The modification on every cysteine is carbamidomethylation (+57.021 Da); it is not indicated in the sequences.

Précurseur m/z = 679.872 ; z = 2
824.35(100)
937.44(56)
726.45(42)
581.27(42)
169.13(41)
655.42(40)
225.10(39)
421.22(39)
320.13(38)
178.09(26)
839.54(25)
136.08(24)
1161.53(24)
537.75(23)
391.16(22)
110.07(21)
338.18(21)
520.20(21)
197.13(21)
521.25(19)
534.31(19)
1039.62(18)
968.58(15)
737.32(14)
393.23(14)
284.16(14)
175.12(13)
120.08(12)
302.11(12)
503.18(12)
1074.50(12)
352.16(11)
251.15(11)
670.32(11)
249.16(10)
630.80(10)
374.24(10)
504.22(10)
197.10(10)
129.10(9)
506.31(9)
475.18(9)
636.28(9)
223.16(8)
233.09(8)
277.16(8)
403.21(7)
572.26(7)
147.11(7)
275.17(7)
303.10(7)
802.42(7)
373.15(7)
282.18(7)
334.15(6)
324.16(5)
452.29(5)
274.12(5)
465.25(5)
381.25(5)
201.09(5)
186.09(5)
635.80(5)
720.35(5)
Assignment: [Acetyl]-YNAEIAPALVQK
Confidence: 50%
Not ruled out: none in contention
Neutral mass: 1357.729 Da
Peak identities:
147.11 → y1+
275.17 → y2+
374.24 → y3+
655.42 → y6+
726.45 → y7+
839.54 → y8+
968.58 → y9+
1039.62 → y10+
320.13 → b2+
391.16 → b3+
520.20 → b4+
129.10 → y1-H2O+
302.11 → b2-H2O+
303.10 → b2-NH3+
373.15 → b3-H2O+
503.18 → b4-NH3+
178.09 → a1+
282.18 → internal-IAP
381.25 → internal-PALV
136.08 → Y immonium

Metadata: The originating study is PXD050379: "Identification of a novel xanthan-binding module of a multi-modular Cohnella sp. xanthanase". Sample from Cohnella sp. Cleavage enzyme: trypsin. MS2 spectra: HCD, acquired on Q Exactive HF.